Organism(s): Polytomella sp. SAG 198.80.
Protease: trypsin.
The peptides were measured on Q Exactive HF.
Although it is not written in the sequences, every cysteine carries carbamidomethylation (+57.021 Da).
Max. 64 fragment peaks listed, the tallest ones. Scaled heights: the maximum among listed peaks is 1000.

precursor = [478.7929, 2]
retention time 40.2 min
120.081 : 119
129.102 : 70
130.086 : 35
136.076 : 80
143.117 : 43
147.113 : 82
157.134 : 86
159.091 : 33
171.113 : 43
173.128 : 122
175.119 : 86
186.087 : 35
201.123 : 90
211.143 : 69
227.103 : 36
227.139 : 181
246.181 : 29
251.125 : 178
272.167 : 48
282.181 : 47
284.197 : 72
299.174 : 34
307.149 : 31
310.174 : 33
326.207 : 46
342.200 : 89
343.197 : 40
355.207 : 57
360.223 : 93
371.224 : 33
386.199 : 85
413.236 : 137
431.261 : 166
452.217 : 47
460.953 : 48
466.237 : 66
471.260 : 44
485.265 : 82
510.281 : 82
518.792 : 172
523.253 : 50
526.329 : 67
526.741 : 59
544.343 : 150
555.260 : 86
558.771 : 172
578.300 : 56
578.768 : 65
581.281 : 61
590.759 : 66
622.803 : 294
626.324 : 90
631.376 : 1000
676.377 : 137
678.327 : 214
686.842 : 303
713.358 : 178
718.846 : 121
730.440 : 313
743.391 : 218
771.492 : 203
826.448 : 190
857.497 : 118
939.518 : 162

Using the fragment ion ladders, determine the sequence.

Since the precursor at m/z 478.7929 has charge 2+, its neutral mass is 955.571 Da.

Series: y; read from: C-terminus; start: water plus a proton (19.018):
y1 147.113: +128.095 = K
y2 246.181: +99.068 = V
y3 360.223: +114.042 = N
y4 431.261: +71.038 = A
y5 544.343: +113.082 = L/I
y6 631.376: +87.033 = S
y7 730.440: +99.064 = V
End of the y ladder to MH+: 226.14 = a gap, left open

Take a proton (1.007) as the start and read the b series from the N-terminus:
b 227.139: +226.132 = a gap, left open
b 326.207: +99.068 = V
b 413.236: +87.029 = S
b 526.329: +113.093 = L/I

Combined: (226.132 Da)VSLANVK. These steps give only the mass of each gap. Any L could be I.

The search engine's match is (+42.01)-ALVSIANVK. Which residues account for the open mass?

Gap 226.132 -> (+42.01)-AL (226.132)
Its calculated mass is 955.570 Da, and the precursor gives 955.571.

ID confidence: 99%
Annotated peaks: y1 +K at 147.113, y2 +V at 246.181, y3 +N at 360.223, y4 +A at 431.261, y5 +I at 544.343, y6 +S at 631.376, y7 +V at 730.440, b2 +(+42.01)-AL at 227.139, b3 +V at 326.207, b4 +S at 413.236, b5 +I at 526.329, y1-H2O at 129.102, y1-NH3 at 130.086, y3-NH3 at 343.197, internal IAN at 299.174
Another precursor seems to contribute: LGLIPLLSHQVDK, charge 3, m/z 478.29; its peaks: b2 at 171.113, b3 at 284.197, y5 at 626.324, y6 at 713.358, y8 at 939.518